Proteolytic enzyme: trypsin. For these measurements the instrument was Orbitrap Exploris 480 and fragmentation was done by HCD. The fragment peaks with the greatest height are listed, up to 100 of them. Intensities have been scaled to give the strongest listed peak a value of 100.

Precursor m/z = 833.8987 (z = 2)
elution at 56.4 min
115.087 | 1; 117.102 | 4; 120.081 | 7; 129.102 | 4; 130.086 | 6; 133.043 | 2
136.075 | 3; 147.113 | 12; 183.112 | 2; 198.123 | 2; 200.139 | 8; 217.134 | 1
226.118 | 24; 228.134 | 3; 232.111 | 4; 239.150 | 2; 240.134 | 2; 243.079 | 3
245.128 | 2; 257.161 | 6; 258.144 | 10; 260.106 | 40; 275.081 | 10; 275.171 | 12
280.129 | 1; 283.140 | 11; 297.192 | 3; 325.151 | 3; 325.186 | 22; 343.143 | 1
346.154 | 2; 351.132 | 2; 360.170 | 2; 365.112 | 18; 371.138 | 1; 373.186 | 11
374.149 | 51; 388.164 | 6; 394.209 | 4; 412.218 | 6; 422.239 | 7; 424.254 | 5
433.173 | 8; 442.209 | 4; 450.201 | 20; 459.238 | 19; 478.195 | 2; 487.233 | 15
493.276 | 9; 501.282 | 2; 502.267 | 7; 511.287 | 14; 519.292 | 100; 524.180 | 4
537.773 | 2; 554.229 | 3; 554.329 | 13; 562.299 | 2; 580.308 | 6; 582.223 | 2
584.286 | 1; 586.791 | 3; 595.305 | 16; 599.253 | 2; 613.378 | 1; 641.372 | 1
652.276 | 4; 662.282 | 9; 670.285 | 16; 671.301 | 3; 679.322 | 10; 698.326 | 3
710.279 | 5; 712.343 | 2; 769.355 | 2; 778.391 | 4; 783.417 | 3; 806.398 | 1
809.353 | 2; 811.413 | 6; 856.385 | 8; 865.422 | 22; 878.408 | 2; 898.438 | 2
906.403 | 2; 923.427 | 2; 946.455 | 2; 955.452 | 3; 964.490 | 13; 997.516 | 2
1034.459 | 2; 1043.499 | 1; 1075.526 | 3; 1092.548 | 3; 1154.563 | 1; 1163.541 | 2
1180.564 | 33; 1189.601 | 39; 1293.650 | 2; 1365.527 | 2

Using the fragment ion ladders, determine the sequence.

The 2+ precursor ion, m/z 833.8987, has neutral mass 1665.783 Da.

The y ladder begins at 19.018 (water plus a proton) and is read from the C-terminus:
y1 147.113: +128.095 = K
y2 275.171: +128.058 = Q
y3 422.239: +147.068 = F
y4 519.292: +97.053 = P
y5 670.285: +150.993 = C(+47.98)
y6 769.355: +99.070 = V
y7 856.385: +87.030 = S
y8 955.452: +99.067 = V
y10 1180.564: +225.112 = possibly P + Q
y11 1293.650: +113.086 = L/I
Intact peptide (MH+) less the final y ion: 373.14 = residues left unassigned

b series (read from the N-terminus; start 1.007, a proton):
b2 260.106: +259.099 = possibly C(+57.02) + V, or M + Q
b3 374.149: +114.043 = N
b4 487.233: +113.084 = L/I
b5 584.286: +97.053 = P
b6 712.343: +128.057 = Q
b7 811.413: +99.070 = V
b8 898.438: +87.025 = S
b9 997.516: +99.078 = V

Partial sequence: {259.099}NLPQVSVC[Trioxidation]PFQK. L stands for leucine or isoleucine, which have the same mass.

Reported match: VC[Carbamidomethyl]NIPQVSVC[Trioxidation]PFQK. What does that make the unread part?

259.099 = VC[Carbamidomethyl] (calculated 259.099)
Total: 1665.785 Da calculated, 1665.783 Da from the precursor.

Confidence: highly likely, 90%
Fragment annotation:
ion	m/z
y4	519.292
b3	374.149
b2	260.106
y10	1180.564
internal PQ	226.118
internal NIP	325.186
a4	459.238
y5	670.285
b4	487.233
internal PQVSV	511.287
y1	147.113
y2	275.171
internal PFQ	373.186
internal C[Carbamidomethyl]N	275.081
y2-NH3	258.144
internal PQVSVC[Trioxidation]	662.282
y7	856.385
internal NI-CO	200.139
F immonium	120.081
y4-NH3	502.267
y3	422.239
y1-NH3	130.086
b7	811.413
internal C[Carbamidomethyl]NI	388.164
y2-H2O	257.161
internal PQVS	412.218
y1-H2O	129.102
internal C[Trioxidation]PFQ	524.180
a2	232.111
y8	955.452
a7	783.417
internal NI	228.134
b9	997.516
C(cam) immonium	133.043
internal PQ-CO	198.123
internal PF	245.128
b6	712.343
y10-NH3	1163.541
y6	769.355
y4-H2O	501.282
y11	1293.650
a3	346.154
b8	898.438
internal PF-CO	217.134
b5	584.286